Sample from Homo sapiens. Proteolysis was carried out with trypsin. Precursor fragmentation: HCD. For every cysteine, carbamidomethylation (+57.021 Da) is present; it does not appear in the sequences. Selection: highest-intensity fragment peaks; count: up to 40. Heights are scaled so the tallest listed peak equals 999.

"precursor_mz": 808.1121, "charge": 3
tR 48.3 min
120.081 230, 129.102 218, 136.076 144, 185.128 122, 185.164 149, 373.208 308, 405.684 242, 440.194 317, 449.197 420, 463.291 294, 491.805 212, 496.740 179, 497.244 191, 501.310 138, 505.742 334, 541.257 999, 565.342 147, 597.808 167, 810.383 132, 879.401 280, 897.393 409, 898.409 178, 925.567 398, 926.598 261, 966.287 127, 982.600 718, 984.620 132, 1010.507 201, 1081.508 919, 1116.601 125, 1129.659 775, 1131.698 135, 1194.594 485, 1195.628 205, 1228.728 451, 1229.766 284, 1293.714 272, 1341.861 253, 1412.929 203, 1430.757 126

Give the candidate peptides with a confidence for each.
  NRM[Oxidation]TYQSIAIVFGPTLLKPEK, probability 99%

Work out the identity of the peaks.
imm F 120.081 | y1-H2O 129.102 | imm Y 136.076 | IA internal 185.128 | y3 373.208 | b6 2+ 405.684 | b7-H2O 2+ 440.194 | b7 2+ 449.197 | y8 2+ 463.291 | y9 2+ 491.805 | b8-H2O 2+ 496.740 | b8-H2O 2+ 13C 497.244 | y4 501.310 | b8 2+ 505.742 | b9 2+ 541.257 | y10 2+ 565.342 | b10 2+ 597.808 | b7 897.393 | y8 925.567 | y9 982.600 | b9 1081.508 | y10 1129.659 | b10 1194.594 | y11 1228.728

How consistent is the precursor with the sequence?
The theoretical value, m/z 808.1103, yields a relative error of +2.3 ppm.